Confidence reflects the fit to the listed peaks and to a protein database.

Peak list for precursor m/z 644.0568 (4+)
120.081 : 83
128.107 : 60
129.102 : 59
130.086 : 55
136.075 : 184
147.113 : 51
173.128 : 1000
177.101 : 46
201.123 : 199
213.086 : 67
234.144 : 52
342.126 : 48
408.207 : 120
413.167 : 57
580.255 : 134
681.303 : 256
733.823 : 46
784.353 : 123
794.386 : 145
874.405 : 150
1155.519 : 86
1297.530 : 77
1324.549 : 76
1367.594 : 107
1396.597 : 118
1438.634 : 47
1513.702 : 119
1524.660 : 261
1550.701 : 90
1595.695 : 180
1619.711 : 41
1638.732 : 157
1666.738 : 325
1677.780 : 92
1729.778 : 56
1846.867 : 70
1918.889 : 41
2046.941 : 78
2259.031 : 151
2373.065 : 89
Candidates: unknown
Observed mass: 2572.198 Da

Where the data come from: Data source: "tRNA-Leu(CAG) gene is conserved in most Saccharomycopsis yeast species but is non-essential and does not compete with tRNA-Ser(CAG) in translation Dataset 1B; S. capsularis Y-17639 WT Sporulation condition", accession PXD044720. The origin of the sample is Saccharomycopsis capsularis. Cells from YM agar (25 °C, 24 days) lysed and digested with LysC/trypsin using Preomics iST kit, with or without iST fractionation; C18 nanoLC, 60 or 180 min gradient, Q Exactive DDA top-12 HCD. The sample was digested using trypsin. For these measurements the instrument was Q Exactive. Fragments with a clear isotope pattern were recalculated as singly charged ions.